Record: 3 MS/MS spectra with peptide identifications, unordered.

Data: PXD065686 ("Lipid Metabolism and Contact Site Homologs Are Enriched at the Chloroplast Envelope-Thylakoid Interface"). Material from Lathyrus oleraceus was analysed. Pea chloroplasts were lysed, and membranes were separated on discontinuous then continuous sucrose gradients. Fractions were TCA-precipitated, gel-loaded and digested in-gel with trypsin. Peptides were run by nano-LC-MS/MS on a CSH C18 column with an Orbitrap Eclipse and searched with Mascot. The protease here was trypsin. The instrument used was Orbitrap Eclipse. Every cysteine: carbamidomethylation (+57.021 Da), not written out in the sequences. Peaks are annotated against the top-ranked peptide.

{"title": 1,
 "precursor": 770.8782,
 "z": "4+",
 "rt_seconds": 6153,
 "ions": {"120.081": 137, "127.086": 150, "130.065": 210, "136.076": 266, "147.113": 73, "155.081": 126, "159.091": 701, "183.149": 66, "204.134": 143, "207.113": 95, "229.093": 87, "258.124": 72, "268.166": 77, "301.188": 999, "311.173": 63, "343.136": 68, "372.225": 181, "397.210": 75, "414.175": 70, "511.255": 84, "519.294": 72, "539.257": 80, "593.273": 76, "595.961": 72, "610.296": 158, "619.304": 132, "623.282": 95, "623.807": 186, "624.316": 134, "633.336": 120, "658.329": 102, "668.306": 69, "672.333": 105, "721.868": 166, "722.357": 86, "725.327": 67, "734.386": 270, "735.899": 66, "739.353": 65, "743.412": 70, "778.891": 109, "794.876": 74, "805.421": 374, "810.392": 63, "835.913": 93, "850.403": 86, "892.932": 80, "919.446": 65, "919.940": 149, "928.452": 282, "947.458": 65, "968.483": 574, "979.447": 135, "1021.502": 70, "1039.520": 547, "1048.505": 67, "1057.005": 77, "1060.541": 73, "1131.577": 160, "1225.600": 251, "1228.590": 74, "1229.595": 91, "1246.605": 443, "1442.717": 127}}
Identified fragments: y1 +K at 147.113 | y2 +G at 204.134 | y3 +P at 301.188 | y4 +A at 372.225 | y5 +F at 519.294 | y6 +N at 633.336 | y7 +T at 734.386 | y8 +A at 805.421 | y9 +Y at 968.483 | y10 +A at 1039.520 | y11 +W at 1225.600 | b2 +GP at 155.081 | b3 +I at 268.166 | b4 +E at 397.210 | b5 +N at 511.255 | b8 +LAD at 810.392 | b9 +H at 947.458 | b10 +L at 1060.541 | b11 +A at 1131.577 | b12 +D at 1246.605 | b12^2+ at 623.807 | b13^2+ +P at 672.333 | b14 +V at 1442.717 | b14^2+ at 721.868 | b15^2+ +N at 778.891 | b16^2+ +N at 835.913 | b17^2+ +N at 892.932 | b18^2+ +A at 928.452 | b19^2+ +W at 1021.502 | b20^2+ +A at 1057.005 | b12-H2O at 1228.590 | b18-H2O^2+ at 919.446 | b18-NH3^2+ at 919.940 | b20-NH3^2+ at 1048.505 | a2 at 127.086 | int. NN at 229.093 | int. AW at 258.124 | int. PVN at 311.173 | int. NNN at 343.136 | int. NNNA at 414.175 | int. PVNNN at 539.257 | int. PVNNNA at 610.296 | Imm-F at 120.081 | Imm-Y at 136.076 | Imm-W at 159.091 | b12-H2O isotope at 1229.595
Possible sequences:
#1 GPIENLADHLADPVNNNAWAYATNFAPGK: 99%
Modifications: none
Molecular formula: C138H202N38O43
Precursor neutral mass: 3079.484 Da

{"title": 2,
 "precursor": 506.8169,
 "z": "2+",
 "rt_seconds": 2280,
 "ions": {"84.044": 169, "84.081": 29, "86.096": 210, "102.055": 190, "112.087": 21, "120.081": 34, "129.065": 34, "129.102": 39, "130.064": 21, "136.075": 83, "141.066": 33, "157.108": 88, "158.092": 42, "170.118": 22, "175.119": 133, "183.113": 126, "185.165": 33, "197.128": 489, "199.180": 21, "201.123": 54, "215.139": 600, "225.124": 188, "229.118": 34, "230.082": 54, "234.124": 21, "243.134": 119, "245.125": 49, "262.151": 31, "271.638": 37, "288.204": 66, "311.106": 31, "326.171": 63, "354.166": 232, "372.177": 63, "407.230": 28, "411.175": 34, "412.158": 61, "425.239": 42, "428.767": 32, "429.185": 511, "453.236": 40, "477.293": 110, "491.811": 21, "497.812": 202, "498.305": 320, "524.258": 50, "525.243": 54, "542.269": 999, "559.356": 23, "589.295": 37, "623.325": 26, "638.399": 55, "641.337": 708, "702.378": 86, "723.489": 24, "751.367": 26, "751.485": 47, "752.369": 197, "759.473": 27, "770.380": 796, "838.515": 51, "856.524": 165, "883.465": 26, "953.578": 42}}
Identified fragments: y1 +R at 175.119 | y2 +S at 262.151 | y5 +LAL at 559.356 | y7 +SI at 759.473 | y8 +P at 856.524 | y8^2+ at 428.767 | b6 at 638.399 | b7 +L at 751.485 | b8 +S at 838.515 | y1-H2O at 157.108 | y1-NH3 at 158.092 | y2-NH3 at 245.125 | a7 at 723.489 | p-H2O^2+ at 497.812 | p-NH3^2+ at 498.305 | Imm-L/I at 86.096 | Imm-R-NH3 at 112.087
Possible sequences:
#1 RPSILALSR: 99%
Modifications: none
Molecular formula: C44H81N15O12
Precursor neutral mass: 1011.619 Da

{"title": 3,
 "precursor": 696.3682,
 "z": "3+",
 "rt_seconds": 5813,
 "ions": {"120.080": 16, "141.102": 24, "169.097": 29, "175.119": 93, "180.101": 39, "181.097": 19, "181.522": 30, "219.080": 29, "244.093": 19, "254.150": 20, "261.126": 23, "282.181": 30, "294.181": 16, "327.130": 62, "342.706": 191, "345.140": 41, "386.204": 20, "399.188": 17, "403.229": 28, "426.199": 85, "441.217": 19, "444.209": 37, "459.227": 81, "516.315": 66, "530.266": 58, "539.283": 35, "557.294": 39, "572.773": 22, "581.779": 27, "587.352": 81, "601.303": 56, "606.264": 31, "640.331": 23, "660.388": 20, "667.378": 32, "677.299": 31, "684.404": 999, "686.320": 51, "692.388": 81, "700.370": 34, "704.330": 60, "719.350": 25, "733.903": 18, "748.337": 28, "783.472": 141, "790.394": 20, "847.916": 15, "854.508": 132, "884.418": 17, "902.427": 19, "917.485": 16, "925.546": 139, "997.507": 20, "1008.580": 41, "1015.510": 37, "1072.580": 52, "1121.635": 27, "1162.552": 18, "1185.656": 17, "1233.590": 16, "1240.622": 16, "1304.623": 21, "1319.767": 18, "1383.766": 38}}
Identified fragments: y1 +R at 175.119 | y3 +LD at 403.229 | y4 +I at 516.315 | y5 +A at 587.352 | y5^2+ at 294.181 | y6 +P at 684.404 | y6^2+ at 342.706 | y7 +V at 783.472 | y8 +A at 854.508 | y9 +A at 925.546 | y10 +M(ox) at 1072.580 | y11 +L at 1185.656 | y13 +PT at 1383.766 | y13^2+ at 692.388 | b3 +GDA at 244.093 | b4 +T at 345.140 | b5 +V at 444.209 | b6 +L at 557.294 | b7 +M(ox) at 704.330 | b9 +PT at 902.427 | b10 +L at 1015.510 | b11 +M(ox) at 1162.552 | b12 +A at 1233.590 | b13 +A at 1304.623 | y3-NH3 at 386.204 | y6-NH3 at 667.378 | y10-CH4SO at 1008.580 | y13-CH4SO at 1319.767 | y13-CH4SO^2+ at 660.388 | b4-H2O at 327.130 | b5-H2O at 426.199 | b6-H2O at 539.283 | b7-CH4SO at 640.331 | b7-H2O at 686.320 | b9-H2O at 884.418 | b10-H2O at 997.507 | b13-CH4SO at 1240.622 | int. PA-CO at 141.102 | int. PA at 169.097 | int. M(ox)A at 219.080 | int. LM(ox) at 261.126 | int. PAI at 282.181 | int. LM(ox)PT at 459.227 | int. PTLM(ox)A at 530.266 | int. PTLM(ox)AA at 601.303
Possible sequences:
#1 GDATVLM(ox)PTLM(ox)AAVPAILDR: 99%
Modifications: oxidation on M7 and oxidation on M11
Molecular formula: C90H155N23O29S2
From protein: Long chain acyl-CoA synthetase 9 (KIW84_061175, A0A9D5A3T3)
Residues: 338-357
Precursor neutral mass: 2086.083 Da